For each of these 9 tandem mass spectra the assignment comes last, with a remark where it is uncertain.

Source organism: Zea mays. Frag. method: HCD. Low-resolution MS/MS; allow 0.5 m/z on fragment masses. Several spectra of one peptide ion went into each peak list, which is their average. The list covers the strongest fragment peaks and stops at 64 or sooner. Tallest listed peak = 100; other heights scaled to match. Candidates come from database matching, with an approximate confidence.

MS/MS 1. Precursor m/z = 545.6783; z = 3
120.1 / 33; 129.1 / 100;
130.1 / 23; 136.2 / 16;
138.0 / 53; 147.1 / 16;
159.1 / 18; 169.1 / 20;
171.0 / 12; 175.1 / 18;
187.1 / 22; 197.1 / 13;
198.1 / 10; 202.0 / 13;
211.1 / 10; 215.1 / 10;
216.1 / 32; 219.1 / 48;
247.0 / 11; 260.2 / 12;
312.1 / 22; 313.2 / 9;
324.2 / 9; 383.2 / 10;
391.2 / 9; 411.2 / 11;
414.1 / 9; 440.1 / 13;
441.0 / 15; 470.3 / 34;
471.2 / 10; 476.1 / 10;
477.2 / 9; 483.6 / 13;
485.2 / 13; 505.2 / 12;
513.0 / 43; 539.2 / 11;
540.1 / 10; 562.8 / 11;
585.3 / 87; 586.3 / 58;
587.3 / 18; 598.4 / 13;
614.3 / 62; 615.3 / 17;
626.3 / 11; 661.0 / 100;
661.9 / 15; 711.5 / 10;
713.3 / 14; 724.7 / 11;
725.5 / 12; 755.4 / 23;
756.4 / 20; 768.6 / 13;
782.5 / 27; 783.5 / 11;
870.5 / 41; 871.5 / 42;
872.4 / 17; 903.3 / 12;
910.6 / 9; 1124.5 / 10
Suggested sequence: VSKPVDVQALKPLLK
Match probability: 0.99
Interpreted peaks: 661.0 -> y12^2 | 129.1 -> y1-H2O | 513.0 -> y14^3 | 470.3 -> y4 | 782.5 -> y7 | 187.1 -> b2 | 169.1 -> b2-H2O | 159.1 -> a2 | 147.1 -> y1 | 441.0 -> y12^3 | 598.4 -> y5 | 768.6 -> y14^2 | 260.2 -> y2 | 505.2 -> y9^2 | 562.8 -> y10^2 | 783.5 -> y7 13C | 626.3 -> b6 | 711.5 -> y6 | 471.2 -> y4 13C | 1124.5 -> y10 | 910.6 -> y8

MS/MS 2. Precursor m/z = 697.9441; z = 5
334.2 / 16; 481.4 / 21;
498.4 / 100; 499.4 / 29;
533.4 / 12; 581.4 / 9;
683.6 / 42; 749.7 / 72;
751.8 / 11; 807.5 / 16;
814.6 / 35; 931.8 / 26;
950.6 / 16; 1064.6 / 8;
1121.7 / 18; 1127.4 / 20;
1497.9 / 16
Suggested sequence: YLGMVNM[Oxidation]IGTHFEENHVATGFGNHMAIPILR
Match probability: 0.55
Other possibilities: YLGM[Oxidation]VNMIGTHFEENHVATGFGNHMAIPILR - 0.35
Interpreted peaks (first sequence): 498.4 -> y4 | 749.7 -> y14^2 | 499.4 -> y4 13C | 481.4 -> y4-NH3 | 1127.4 -> y20^2 | 1121.7 -> y10 | 950.6 -> y8 | 334.2 -> b3 | 807.5 -> b7-H2O | 1497.9 -> y14 | 751.8 -> y20^3 | 1064.6 -> y9

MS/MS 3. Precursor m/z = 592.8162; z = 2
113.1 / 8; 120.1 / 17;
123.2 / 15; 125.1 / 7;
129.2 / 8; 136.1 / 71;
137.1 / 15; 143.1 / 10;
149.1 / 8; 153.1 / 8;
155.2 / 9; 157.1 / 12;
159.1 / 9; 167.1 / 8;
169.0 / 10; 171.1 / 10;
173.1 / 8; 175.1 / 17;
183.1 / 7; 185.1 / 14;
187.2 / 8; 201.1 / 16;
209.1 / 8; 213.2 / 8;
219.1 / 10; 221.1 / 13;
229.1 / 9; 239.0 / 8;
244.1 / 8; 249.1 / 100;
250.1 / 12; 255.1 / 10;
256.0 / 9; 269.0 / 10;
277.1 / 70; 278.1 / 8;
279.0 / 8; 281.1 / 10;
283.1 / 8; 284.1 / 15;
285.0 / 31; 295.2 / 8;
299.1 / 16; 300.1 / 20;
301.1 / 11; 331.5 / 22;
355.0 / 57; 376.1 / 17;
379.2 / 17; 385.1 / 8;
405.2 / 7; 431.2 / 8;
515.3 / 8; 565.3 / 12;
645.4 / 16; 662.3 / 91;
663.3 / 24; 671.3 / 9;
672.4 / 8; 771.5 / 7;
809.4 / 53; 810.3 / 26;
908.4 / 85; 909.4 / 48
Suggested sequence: YIVFPWFGR
Match probability: 0.99
Interpreted peaks: 249.1 -> a2 | 662.3 -> y5 | 908.4 -> y7 | 277.1 -> b2 | 809.4 -> y6 | 909.4 -> y7 13C | 810.3 -> y6 13C | 663.3 -> y5 13C | 379.2 -> y3 | 120.1 -> imm. F | 175.1 -> y1 | 376.1 -> b3 | 157.1 -> y1-H2O | 565.3 -> y4 | 159.1 -> imm. W | 283.1 -> y4^2 | 405.2 -> y6^2

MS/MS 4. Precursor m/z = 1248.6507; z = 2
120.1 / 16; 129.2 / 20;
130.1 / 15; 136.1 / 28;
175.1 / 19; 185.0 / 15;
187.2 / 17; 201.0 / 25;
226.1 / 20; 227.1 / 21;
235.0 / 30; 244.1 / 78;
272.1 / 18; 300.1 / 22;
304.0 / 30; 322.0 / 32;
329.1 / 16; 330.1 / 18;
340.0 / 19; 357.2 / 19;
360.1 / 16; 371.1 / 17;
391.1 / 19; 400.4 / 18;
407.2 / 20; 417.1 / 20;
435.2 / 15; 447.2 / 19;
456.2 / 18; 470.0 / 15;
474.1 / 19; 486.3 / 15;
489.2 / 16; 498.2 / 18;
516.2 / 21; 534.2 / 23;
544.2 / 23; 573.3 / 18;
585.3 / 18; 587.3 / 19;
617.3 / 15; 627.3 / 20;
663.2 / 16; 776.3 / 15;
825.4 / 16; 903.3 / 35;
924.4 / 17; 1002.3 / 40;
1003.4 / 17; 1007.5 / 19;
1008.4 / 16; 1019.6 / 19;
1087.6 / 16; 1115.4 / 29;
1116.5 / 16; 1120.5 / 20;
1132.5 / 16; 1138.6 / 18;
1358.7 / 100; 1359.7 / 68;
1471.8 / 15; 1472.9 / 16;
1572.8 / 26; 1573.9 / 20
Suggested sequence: YASLVM[Oxidation]SGVTLPELGFTEEVIPK
Match probability: 0.99
Interpreted peaks: 1358.7 -> y12 | 244.1 -> y2 | 1359.7 -> y12 13C | 1002.3 -> y9-NH3 | 322.0 -> b3 | 235.0 -> b2 | 304.0 -> b3-H2O | 1572.8 -> y14 | 534.2 -> b5 | 516.2 -> b5-H2O | 227.1 -> y2-NH3 | 1120.5 -> b11-H2O | 417.1 -> b4-H2O | 1573.9 -> y14 13C | 407.2 -> a4 | 226.1 -> y2-H2O | 1019.6 -> y9 | 1007.5 -> b10-H2O | 357.2 -> y3 | 456.2 -> y4 | 1138.6 -> b11 | 585.3 -> y5 | 924.4 -> b9 | 1003.4 -> y9-NH3 13C | 663.2 -> b6-H2O | 1132.5 -> y10 | 825.4 -> b8 | 1472.9 -> y13 13C | 120.1 -> imm. F | 1471.8 -> y13 | 435.2 -> b4

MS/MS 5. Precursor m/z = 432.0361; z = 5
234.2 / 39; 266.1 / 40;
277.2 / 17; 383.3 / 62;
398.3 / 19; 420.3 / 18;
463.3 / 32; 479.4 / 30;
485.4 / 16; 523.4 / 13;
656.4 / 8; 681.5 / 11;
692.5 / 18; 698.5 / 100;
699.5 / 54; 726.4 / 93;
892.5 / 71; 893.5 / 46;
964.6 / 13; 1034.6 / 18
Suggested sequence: VYLHPSGALLAAAHGAFPAHR
Match probability: 0.60
Interpreted peaks: 698.5 -> y6 | 892.5 -> y8 | 383.3 -> y3 | 699.5 -> y6 13C | 893.5 -> y8 13C | 463.3 -> y4-NH3 | 1034.6 -> y10 | 692.5 -> b14-H2O^2 | 485.4 -> a4 | 681.5 -> y6-NH3

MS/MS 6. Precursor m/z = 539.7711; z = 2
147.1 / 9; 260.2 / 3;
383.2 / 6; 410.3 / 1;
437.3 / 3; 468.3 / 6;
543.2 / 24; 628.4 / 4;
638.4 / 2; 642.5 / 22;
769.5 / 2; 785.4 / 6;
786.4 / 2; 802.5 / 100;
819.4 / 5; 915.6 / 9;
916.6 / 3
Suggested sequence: YIC[Carbamidomethyl]SSHAIK
Match probability: 0.99
Interpreted peaks: 802.5 -> y7 | 642.5 -> y6 | 915.6 -> y8 | 147.1 -> y1 | 468.3 -> y4 | 785.4 -> y7-NH3 | 819.4 -> b7 | 437.3 -> b3 | 916.6 -> y8 13C | 786.4 -> y7-NH3 13C

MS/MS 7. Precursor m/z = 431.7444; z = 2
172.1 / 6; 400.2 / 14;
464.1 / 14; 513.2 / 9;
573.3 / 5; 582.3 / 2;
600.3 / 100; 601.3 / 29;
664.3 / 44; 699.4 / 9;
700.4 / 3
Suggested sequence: VVSLAM[Oxidation]AR
Match probability: 0.90
Interpreted peaks: 664.3 -> y6 | 464.1 -> y4

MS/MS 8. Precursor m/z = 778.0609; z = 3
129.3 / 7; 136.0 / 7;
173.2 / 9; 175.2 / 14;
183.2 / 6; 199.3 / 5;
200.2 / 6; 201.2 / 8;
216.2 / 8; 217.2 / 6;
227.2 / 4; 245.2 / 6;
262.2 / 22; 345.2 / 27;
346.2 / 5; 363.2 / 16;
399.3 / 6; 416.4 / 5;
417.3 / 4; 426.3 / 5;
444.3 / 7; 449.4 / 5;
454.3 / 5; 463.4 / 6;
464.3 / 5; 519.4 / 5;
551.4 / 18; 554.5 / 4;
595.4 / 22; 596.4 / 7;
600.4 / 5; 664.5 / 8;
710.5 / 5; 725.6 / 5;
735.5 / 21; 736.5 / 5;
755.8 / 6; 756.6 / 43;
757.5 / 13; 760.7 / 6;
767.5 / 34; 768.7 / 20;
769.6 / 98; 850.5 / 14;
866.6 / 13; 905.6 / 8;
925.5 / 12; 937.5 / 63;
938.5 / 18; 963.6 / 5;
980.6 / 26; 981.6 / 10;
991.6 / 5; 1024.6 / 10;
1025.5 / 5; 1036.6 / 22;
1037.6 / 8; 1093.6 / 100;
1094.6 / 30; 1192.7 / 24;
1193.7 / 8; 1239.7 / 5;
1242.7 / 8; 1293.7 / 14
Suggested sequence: VTSFAHNPAVTNINVGDGYSIR
Match probability: 0.98
Interpreted peaks: 1093.6 -> y10 | 767.5 -> y7 | 1094.6 -> y10 13C | 980.6 -> y9 | 595.4 -> y5 | 768.7 -> y7 13C | 175.2 -> y1 | 866.6 -> y8 | 925.5 -> b9 | 981.6 -> y9 13C | 1024.6 -> b10 | 173.2 -> a2 | 201.2 -> b2 | 596.4 -> y5 13C | 463.4 -> b9^2 | 183.2 -> b2-H2O | 710.5 -> y6 | 963.6 -> y9-NH3 | 1239.7 -> b12 | 1025.5 -> b10 13C | 554.5 -> b11-H2O^2

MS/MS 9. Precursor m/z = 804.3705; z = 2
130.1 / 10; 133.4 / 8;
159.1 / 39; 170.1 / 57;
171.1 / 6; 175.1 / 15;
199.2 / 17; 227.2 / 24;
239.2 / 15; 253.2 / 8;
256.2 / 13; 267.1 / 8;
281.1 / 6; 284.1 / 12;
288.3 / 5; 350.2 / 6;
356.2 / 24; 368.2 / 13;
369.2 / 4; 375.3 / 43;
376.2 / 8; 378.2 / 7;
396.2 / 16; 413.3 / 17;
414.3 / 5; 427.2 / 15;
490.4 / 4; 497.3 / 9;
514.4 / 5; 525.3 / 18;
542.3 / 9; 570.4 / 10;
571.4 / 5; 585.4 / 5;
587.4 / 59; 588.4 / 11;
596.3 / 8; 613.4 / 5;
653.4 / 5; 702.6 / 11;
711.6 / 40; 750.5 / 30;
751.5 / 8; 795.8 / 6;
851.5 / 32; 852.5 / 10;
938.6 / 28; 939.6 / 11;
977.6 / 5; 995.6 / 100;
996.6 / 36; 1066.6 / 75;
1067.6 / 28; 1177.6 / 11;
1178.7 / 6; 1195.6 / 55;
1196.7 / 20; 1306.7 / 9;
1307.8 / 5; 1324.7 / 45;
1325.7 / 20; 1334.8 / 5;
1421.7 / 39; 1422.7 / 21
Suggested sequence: WPEEAGSTYPDSLR
Match probability: 0.99
Interpreted peaks: 995.6 -> y9 | 1066.6 -> y10 | 587.4 -> y5 | 1195.6 -> y11 | 1324.7 -> y12 | 375.3 -> y3 | 711.6 -> y13^2 | 1421.7 -> y13 | 996.6 -> y9 13C | 851.5 -> y7 | 750.5 -> y6 | 938.6 -> y8 | 1067.6 -> y10 13C | 1422.7 -> y13 13C | 1196.7 -> y11 13C | 1325.7 -> y12 13C | 413.3 -> b3 | 396.2 -> b3-NH3 | 175.1 -> y1 | 256.2 -> a2 | 284.1 -> b2 | 588.4 -> y5 13C | 939.6 -> y8 13C | 702.6 -> y13-H2O^2 | 1177.6 -> y11-H2O | 852.5 -> y7 13C | 570.4 -> y5-NH3 | 1306.7 -> y12-H2O | 542.3 -> b4 | 751.5 -> y6 13C | 376.2 -> y3 13C | 596.3 -> b5-NH3 | 414.3 -> b3 13C | 585.4 -> a5 | 613.4 -> b5 | 977.6 -> y9-H2O | 288.3 -> y2 | 514.4 -> a4 | 490.4 -> y4